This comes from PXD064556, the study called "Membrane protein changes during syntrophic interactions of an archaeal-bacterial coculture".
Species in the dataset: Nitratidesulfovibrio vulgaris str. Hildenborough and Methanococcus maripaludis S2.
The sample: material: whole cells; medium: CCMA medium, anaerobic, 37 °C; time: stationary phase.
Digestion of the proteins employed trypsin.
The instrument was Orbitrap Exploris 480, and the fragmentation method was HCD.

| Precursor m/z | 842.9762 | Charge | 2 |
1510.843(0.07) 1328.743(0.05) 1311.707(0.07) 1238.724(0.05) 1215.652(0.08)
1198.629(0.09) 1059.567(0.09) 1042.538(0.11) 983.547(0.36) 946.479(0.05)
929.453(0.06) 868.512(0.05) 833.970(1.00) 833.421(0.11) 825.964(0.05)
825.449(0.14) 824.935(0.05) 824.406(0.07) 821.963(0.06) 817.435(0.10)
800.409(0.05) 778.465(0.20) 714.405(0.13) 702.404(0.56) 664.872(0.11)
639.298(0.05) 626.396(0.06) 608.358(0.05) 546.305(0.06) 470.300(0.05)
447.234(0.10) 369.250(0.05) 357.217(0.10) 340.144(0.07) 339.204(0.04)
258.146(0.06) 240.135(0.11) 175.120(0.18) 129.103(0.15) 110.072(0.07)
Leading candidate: EKVLGVLEDVRGSQR
Estimated confidence: firm
Alternatives: none
Modifications: none
Theoretical neutral mass: 1683.9268 Da
Precursor error: +6.6 ppm
From protein: Chaperone protein ClpB (clpB, Q72AW6)
Protein positions: 139-153
Neutral mass: 1683.938 Da
Residues the ladder does not order: G5-V6, V10-R11, G12-Q14
Ions assigned:
* 175.120 = y1
* 240.135 = b2-H2O
* 258.146 = b2
* 339.204 = b3-H2O
* 357.217 = b3
* 369.250 = internal VLGV
* 447.234 = y4
* 470.300 = b4
* 626.396 = b6
* 664.872 = y12(2+)
* 702.404 = y6
* 714.405 = y13(2+)
* 778.465 = y14(2+)
* 800.409 = y7-NH3
* 817.435 = y7
* 833.970 = prec-H2O(2+)
* 868.512 = b8
* 929.453 = y8-NH3
* 946.479 = y8
* 983.547 = b9
* 1042.538 = y9-NH3
* 1059.567 = y9
* 1198.629 = y11-NH3
* 1215.652 = y11
* 1238.724 = b11
* 1311.707 = y12-NH3
* 1328.743 = y12
* 1510.843 = b14